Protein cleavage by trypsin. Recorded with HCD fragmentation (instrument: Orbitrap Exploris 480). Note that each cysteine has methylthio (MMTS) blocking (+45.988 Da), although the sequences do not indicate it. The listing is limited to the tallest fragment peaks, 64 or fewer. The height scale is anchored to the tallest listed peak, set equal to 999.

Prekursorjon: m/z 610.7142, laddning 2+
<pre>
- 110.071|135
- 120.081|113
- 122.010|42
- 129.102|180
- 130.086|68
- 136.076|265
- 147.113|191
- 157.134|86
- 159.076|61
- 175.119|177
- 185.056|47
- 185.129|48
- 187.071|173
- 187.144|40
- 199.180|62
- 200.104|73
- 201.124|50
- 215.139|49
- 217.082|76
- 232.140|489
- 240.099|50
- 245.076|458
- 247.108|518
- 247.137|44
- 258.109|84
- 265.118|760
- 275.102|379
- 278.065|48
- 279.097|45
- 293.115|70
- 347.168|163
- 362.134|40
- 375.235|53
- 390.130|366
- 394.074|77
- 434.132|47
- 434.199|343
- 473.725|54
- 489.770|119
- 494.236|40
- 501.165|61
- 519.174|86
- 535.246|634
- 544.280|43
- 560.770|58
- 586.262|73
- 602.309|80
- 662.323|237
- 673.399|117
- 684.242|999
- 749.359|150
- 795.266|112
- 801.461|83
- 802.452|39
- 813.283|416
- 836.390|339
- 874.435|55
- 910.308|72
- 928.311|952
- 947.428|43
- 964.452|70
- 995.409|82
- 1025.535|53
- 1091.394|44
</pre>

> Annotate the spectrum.
* 136.076 = imm. Y
* 175.119 = y1
* 217.082 = internal DE-28
* 232.140 = y2
* 245.076 = internal DE
* 265.118 = a2
* 275.102 = b2-18
* 279.097 = internal YD
* 293.115 = b2
* 347.168 = y3
* 390.130 = b3-18
* 394.074 = internal DEC
* 434.199 = y4
* 519.174 = b4-18
* 535.246 = y5
* 684.242 = y6
* 813.283 = y7
* 910.308 = y8-18
* 928.311 = y8

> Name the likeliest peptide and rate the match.
EYDECTSDGR (prob. 0.99)

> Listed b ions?
b2.

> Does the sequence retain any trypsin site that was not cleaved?
No.

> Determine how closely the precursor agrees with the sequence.
From the calculated m/z, 610.7134, an error of +1.4 ppm follows.